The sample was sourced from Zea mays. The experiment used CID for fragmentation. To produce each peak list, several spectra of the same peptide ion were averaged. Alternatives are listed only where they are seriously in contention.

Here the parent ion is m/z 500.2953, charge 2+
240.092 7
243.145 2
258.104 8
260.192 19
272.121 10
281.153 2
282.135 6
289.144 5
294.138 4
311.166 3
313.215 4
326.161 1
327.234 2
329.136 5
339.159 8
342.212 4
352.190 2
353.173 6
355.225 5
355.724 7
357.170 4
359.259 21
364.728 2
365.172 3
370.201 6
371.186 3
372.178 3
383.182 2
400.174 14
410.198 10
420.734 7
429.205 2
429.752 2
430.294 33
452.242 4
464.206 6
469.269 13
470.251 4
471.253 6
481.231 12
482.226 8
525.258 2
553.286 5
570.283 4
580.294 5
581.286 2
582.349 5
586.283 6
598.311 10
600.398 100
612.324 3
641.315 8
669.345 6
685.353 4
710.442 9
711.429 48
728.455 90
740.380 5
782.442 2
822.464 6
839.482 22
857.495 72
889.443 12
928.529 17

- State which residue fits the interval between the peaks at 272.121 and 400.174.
  Observed difference: 128.053. Matching residue: glutamine (Q). Residue mass: 128.059.

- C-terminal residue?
  K, that is, lysine.

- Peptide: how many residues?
  10 amino acid residues.

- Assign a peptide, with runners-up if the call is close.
  AAEQVAAVLK
Reliability: near certain
Could also be: none in contention

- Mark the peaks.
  [(240.09, "internal EQ-H2O"), (258.10, "internal EQ"), (260.19, "y2"), (272.12, "b3"), (329.14, "internal AEQ"), (339.16, "internal EQV-H2O"), (355.23, "internal AAVL"), (357.17, "internal EQV"), (359.26, "y3"), (364.73, "y7²⁺"), (370.20, "internal QVAA"), (372.18, "a4"), (400.17, "b4"), (420.73, "y8-NH3²⁺"), (430.29, "y4"), (481.23, "b5-H2O"), (570.28, "b6"), (600.40, "y6"), (641.32, "b7"), (711.43, "y7-NH3"), (728.46, "y7"), (740.38, "b8"), (839.48, "y8-H2O"), (857.50, "y8"), (928.53, "y9")]

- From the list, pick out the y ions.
  y2, y3, y4, y6, y7, y8 and y9.

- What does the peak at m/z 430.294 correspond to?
  m/z 430.294: y4, the last 4 residues (AVLK), charge 1+.

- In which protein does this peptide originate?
  Calcium sensing receptor, chloroplastic (B6TVL4), residues 87 to 96.

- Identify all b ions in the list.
  b3, b4, b6, b7 and b8.